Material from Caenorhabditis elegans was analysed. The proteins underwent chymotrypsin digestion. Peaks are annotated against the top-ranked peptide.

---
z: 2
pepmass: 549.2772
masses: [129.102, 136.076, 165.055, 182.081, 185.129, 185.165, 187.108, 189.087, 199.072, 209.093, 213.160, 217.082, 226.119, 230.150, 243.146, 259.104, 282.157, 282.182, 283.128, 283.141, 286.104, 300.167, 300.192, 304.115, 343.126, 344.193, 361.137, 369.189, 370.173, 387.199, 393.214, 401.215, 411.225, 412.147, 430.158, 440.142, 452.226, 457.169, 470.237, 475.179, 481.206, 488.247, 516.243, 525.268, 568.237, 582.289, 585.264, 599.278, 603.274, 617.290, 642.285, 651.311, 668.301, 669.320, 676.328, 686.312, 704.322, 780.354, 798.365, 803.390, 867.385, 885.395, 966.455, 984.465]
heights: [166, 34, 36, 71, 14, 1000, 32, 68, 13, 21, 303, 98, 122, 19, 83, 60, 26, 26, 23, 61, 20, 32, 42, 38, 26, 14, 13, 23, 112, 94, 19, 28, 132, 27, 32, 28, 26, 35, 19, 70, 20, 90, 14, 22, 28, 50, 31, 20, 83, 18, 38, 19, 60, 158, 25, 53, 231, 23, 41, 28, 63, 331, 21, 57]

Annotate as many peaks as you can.
* 182.08 = y1
* 283.13 = y2
* 411.23 = y3
* 525.27 = y4
* 582.29 = y5
* 669.32 = y6
* 798.37 = y7
* 885.40 = y8
* 984.47 = y9
* 213.16 = b2
* 300.19 = b3
* 393.21 = y3-18
* 651.31 = y6-18
* 780.35 = y7-18
* 867.39 = y8-18
* 966.46 = y9-18
* 282.18 = b3-18
* 185.17 = a2
* 187.11 = internal VS
* 189.09 = internal SE-28
* 199.07 = internal SE-18
* 217.08 = internal SE
* 230.15 = internal KT
* 243.15 = internal NK
* 259.10 = internal SGN
* 286.10 = internal SES-18
* 300.17 = internal GNK
* 304.12 = internal SES
* 344.19 = internal NKT
* 361.14 = internal SESG
* 387.20 = internal SGNK
* 401.22 = internal GNKT
* 136.08 = Y immonium

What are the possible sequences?
- IVSESGNKTY [0.99]

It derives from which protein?
Mitochondrial prohibitin complex protein 2 (phb-2, P50093), residues 262 to 271.

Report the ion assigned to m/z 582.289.
The ion observed at m/z 582.289 is y5. It represents the last 5 residues (GNKTY), charge 1+.

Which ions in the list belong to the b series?
b2 and b3.